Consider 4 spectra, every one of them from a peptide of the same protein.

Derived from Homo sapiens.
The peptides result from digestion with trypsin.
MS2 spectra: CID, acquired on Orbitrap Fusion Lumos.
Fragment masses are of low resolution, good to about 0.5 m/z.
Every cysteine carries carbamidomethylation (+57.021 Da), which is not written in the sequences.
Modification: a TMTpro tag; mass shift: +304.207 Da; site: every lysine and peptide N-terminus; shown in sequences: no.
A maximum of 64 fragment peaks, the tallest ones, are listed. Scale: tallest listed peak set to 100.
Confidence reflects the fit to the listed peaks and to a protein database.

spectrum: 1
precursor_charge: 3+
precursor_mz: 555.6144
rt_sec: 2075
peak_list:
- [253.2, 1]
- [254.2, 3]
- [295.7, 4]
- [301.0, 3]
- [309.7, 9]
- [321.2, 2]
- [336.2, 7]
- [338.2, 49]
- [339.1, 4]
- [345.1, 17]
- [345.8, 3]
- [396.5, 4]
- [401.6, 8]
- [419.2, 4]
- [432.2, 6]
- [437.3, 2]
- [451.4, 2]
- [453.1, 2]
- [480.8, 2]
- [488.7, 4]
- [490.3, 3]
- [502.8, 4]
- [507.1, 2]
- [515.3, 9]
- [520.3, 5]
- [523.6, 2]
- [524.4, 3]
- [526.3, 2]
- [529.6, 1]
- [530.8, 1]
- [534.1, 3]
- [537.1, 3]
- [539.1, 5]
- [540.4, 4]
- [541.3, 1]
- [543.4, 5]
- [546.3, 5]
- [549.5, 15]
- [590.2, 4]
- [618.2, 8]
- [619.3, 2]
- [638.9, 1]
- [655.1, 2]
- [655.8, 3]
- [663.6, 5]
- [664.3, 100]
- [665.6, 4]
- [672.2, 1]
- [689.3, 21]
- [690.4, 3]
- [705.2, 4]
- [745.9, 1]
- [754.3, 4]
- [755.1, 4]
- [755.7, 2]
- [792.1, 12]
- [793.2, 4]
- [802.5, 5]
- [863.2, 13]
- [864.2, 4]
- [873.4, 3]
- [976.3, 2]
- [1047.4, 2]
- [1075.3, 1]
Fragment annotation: 338.2 [y2 +YR] | 705.2 [y5 +DHD] | 792.1 [y6 +S] | 396.5 [y6++] | 863.2 [y7 +A] | 432.2 [y7++] | 976.3 [y8 +L] | 488.7 [y8++] | 1047.4 [y9 +A] | 524.4 [y9++] | 419.2 [b1 +N] | 490.3 [b2 +A] | 618.2 [b3 +Q] | 309.7 [b3++] | 689.3 [b4 +A] | 345.1 [b4++] | 802.5 [b5 +L] | 873.4 [b6 +A] | 437.3 [b6++] | 664.3 [b10++] | 515.3 [y9-H2O++] | 549.5 [prec-H2O+++] | 619.3 [b3 iso1] | 690.4 [b4 iso1] | 793.2 [y6 iso1] | 864.2 [y7 iso1]
Candidate sequences:
1) NAQALASDHDYR | 0.99

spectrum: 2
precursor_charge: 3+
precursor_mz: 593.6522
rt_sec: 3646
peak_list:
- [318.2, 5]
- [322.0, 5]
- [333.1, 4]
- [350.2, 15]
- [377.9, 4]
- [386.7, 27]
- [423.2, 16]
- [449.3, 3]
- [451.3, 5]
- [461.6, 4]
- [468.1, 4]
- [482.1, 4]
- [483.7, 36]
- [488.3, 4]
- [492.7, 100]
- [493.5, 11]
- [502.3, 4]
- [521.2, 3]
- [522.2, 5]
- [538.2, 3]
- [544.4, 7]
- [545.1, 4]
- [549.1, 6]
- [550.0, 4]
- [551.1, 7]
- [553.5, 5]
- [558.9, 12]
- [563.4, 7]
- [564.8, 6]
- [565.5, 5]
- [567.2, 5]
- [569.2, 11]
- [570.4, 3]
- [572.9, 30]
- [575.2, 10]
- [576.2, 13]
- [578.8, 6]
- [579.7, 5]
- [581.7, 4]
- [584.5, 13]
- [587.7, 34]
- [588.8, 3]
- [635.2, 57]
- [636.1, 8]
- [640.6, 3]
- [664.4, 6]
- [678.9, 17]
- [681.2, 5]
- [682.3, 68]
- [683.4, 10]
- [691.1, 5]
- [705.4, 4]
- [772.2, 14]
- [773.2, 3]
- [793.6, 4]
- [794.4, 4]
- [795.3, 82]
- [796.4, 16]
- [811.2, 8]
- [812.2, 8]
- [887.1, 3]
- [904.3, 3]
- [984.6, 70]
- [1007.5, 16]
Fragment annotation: 423.2 [y3 +FTR] | 538.2 [y4 +D] | 635.2 [y5 +P] | 772.2 [y6 +H] | 386.7 [y6++] | 492.7 [y8++ +PD] | 549.1 [y9++ +I] | 468.1 [b1 +Y] | 569.2 [b2 +T] | 682.3 [b3 +L] | 795.3 [b4 +I] | 1007.5 [b6 +PD] | 572.9 [b7++ +H] | 678.9 [b9++ +PD] | 521.2 [y4-NH3] | 483.7 [y8-H2O++] | 587.7 [prec-H2O+++] | 636.1 [y5 iso1] | 683.4 [b3 iso1] | 773.2 [y6 iso1] | 796.4 [b4 iso1]
Candidate sequences:
1) YTLIPDHPDFTR | 0.99

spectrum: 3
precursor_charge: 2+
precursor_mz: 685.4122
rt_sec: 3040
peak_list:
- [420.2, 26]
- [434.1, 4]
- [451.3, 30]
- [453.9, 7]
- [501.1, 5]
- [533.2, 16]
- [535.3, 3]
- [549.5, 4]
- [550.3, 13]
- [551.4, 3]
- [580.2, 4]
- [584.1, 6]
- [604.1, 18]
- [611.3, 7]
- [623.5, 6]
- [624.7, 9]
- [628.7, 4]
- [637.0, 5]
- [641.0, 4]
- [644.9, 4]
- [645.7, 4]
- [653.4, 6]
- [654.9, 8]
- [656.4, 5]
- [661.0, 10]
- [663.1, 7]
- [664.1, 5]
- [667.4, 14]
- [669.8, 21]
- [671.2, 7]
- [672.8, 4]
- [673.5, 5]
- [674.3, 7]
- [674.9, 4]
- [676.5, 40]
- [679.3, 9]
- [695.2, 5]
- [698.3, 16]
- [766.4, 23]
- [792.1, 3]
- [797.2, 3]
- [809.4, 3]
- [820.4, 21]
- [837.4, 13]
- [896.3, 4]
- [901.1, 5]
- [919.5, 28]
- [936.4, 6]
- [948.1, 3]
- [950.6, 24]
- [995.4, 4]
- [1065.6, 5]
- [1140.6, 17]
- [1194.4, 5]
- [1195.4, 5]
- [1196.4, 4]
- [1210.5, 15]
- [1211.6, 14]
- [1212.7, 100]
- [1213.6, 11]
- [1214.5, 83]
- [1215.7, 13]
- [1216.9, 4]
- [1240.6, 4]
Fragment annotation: 451.3 [y1 +K] | 550.3 [y2 +V] | 679.3 [y3 +E] | 766.4 [y4 +S] | 837.4 [y5 +A] | 950.6 [y6 +L] | 420.2 [b1 +D] | 533.2 [b2 +L] | 820.4 [b5 +ASE] | 919.5 [b6 +V] | 676.5 [prec-H2O++] | 551.4 [y2 iso1]
Candidate sequences:
1) DLASEVK | 0.99

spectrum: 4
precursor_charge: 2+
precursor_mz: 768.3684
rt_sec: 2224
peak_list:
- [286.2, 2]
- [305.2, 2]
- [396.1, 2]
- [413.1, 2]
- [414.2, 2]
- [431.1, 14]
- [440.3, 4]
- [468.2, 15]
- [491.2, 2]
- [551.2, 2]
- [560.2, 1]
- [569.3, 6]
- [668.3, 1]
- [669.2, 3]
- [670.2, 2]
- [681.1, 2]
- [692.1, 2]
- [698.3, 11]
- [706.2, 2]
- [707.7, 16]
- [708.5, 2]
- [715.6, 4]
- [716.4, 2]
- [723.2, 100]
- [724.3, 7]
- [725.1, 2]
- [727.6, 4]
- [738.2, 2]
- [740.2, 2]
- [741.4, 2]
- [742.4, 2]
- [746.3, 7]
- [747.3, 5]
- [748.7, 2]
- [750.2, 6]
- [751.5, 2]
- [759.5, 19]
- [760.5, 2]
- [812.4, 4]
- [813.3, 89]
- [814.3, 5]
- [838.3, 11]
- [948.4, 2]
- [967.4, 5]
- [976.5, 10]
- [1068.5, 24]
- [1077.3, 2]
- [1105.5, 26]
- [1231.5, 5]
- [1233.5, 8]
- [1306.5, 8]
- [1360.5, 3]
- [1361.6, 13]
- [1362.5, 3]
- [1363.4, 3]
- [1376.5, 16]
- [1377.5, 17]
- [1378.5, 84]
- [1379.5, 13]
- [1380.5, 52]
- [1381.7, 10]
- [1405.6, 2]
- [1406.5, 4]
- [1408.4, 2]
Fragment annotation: 431.1 [y3 +QQR] | 723.2 [y5 +YE] | 838.3 [y6 +D] | 967.4 [y7 +E] | 1068.5 [y8 +T] | 468.2 [b1 +Y] | 569.3 [b2 +T] | 698.3 [b3 +E] | 813.3 [b4 +D] | 976.5 [b5 +Y] | 1105.5 [b6 +E] | 1233.5 [b7 +Q] | 1361.6 [b8 +Q] | 413.1 [y3-H2O] | 706.2 [y5-NH3] | 440.3 [a1] | 759.5 [prec-H2O++] | 724.3 [y5 iso1] | 814.3 [b4 iso1] | 1362.5 [b8 iso1]
Candidate sequences:
1) YTEDYEQQR | 0.99

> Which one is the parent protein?
Nebulin-related-anchoring protein (NRAP, Q86VF7).